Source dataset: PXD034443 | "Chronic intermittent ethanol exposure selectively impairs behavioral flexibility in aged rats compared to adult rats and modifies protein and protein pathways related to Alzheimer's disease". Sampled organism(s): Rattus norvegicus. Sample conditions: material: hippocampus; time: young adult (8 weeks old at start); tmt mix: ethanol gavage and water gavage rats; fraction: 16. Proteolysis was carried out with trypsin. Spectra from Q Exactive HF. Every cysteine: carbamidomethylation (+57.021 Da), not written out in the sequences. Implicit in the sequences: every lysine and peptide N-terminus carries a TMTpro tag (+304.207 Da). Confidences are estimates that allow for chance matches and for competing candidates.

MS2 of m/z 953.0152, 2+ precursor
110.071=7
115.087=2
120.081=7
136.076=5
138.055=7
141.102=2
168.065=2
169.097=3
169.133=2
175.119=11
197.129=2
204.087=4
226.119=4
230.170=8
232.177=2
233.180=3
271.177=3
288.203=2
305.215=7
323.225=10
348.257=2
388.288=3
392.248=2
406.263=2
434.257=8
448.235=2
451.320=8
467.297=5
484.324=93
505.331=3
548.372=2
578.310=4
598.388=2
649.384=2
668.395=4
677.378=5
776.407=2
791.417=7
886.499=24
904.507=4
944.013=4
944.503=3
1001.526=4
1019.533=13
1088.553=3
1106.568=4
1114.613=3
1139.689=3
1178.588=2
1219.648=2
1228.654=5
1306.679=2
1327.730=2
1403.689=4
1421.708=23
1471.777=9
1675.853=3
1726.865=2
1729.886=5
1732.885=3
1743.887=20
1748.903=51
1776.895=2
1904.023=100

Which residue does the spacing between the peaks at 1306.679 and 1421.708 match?
Spacing 115.029 -> aspartate (D), residue mass 115.027.

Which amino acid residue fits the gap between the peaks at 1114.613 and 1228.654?
They sit 114.041 apart, and that matches asparagine (N) (residue mass 114.043).

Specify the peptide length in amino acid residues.
A total of 15 residues.

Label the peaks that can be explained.
484.324 y4+, 886.499 y8+, 1421.708 b11+, 1019.533 b7+, 175.119 y1+, 1471.777 y14+, 434.257 b1+, 791.417 b5+, 305.215 whole tag, 1228.654 y11+, 677.378 b4+, 467.297 y4-NH3+, 578.310 b3+, 904.507 b6+, 1106.568 b8+, 944.013 precursor-H2O++, 1001.526 y9+, 1403.689 b11-H2O+, 944.503 precursor-NH3++, 1088.553 b8-H2O+, 271.177 y2-NH3+, 1114.613 y10+, 1219.648 b9+, 197.129 internal PV, 406.263 a1+, 169.133 internal PV-CO, 649.384 a4+, 1327.730 y12+, 1306.679 b10+, 288.203 y2+

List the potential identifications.
EGSVNLDSISDPVLR (confident)

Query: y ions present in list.
y1, y2, y4, y8, y9, y10, y11, y12 and y14.